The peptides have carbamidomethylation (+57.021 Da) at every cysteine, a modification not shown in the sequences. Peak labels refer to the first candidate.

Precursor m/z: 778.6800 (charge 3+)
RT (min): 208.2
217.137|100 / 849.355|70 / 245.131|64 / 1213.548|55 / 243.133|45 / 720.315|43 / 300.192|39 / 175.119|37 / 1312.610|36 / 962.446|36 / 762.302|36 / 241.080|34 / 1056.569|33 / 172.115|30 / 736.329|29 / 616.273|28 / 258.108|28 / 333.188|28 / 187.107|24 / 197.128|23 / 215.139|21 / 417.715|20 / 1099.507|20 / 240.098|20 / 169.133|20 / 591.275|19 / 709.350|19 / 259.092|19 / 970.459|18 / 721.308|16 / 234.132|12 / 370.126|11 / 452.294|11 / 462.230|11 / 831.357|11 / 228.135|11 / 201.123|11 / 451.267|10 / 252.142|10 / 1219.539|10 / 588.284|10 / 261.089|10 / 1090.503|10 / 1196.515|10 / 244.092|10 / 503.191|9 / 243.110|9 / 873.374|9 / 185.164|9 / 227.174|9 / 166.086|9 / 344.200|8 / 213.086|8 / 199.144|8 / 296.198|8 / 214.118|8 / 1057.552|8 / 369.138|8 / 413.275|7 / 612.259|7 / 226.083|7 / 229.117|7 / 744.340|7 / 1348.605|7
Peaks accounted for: 849.355 y7, 720.315 y6, 175.119 y1, 962.446 y8, 616.273 b5, 333.188 y3, 591.275 y5, 462.230 y4, 831.357 y7-18, 1219.539 y10, 588.284 a5, 261.089 b2, 1090.503 y9, 503.191 b4, 873.374 b7, 744.340 b6, 1348.605 y11
What it could be: {"MQ[+0.9840]QNIQELEEQLEEEESAR": "favoured", "MQQN[+0.9840]IQELEEQLEEEESAR": "outside chance"}
Organism: Homo sapiens
Neutral mass: 2333.018 Da

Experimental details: The biological material was derived from Homo sapiens. Conditions of this sample: method: SILAC spike-in standard, Q Exactive LC-MS/MS. Proteins were subjected to digestion with trypsin. Spectra were acquired by HCD fragmentation.